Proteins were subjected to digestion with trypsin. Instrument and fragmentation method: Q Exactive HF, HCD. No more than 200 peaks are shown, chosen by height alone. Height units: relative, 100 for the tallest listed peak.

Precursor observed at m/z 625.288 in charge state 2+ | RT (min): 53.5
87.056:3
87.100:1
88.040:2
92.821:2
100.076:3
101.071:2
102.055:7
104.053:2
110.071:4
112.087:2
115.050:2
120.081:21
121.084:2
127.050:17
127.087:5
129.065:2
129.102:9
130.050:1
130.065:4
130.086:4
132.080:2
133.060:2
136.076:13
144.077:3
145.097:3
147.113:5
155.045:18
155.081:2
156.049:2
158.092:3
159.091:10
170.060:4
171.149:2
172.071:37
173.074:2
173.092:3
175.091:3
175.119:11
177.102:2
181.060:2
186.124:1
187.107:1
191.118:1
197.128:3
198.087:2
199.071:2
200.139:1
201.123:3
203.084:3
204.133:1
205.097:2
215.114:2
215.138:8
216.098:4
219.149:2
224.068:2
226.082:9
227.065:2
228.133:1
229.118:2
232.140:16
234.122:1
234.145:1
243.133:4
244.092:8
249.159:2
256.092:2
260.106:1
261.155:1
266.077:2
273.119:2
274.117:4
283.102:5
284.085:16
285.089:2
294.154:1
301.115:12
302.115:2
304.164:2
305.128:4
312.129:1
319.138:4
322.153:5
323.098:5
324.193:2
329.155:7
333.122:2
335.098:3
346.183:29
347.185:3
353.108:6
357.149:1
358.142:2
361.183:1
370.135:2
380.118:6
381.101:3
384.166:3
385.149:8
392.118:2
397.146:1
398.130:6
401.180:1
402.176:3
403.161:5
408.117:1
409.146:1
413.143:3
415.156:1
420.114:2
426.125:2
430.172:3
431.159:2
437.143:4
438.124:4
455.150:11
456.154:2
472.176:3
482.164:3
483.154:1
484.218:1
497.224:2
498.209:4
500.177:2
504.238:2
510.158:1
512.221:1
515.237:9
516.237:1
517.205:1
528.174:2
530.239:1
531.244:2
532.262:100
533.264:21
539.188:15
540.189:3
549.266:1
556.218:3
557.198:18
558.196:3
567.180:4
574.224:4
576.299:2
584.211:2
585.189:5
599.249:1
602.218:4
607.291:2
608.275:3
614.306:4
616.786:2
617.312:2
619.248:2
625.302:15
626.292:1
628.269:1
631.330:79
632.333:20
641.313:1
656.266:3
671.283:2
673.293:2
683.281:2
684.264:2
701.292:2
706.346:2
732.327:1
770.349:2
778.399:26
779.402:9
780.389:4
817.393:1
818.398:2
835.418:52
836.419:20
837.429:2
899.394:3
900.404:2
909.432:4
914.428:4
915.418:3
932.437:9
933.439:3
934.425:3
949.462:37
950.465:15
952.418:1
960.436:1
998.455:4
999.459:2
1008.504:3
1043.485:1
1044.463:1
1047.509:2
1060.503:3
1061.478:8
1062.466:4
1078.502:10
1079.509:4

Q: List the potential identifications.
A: GNENGFVWNGR 0.99

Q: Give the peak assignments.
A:
175.119,y1
232.140,y2
346.183,y3
532.262,y4
631.330,y5
778.399,y6
835.418,y7
949.462,y8
1078.502,y9
172.071,b2
301.115,b3
415.156,b4
472.176,b5
619.248,b6
158.092,y1-NH3
215.114,y2-NH3
329.155,y3-NH3
515.237,y4-NH3
614.306,y5-NH3
818.398,y7-NH3
932.437,y8-NH3
1060.503,y9-H2O
1061.478,y9-NH3
531.244,y9-NH3^2
155.045,b2-NH3
283.102,b3-H2O
284.085,b3-NH3
397.146,b4-H2O
398.130,b4-NH3
455.150,b5-NH3
602.218,b6-NH3
701.292,b7-NH3
144.077,a2
273.119,a3
177.102,internal GF-CO
205.097,internal GF
216.098,internal NE-CO
226.082,internal NE-H2O
244.092,internal NE
304.164,internal GFV
319.138,internal NGF
87.056,N immonium
102.055,E immonium
112.087,R-NH3 immonium
120.081,F immonium
159.091,W immonium
121.084,F immonium+i
156.049,b2-NH3+i
173.074,b2+i
285.089,b3-NH3+i
302.115,b3+i
347.185,y3+i
456.154,b5-NH3+i
516.237,y4-NH3+i
533.264,y4+i
632.333,y5+i
779.402,y6+i
836.419,y7+i
837.429,y7+2i
933.439,y8-NH3+i
950.465,y8+i
1079.509,y9+i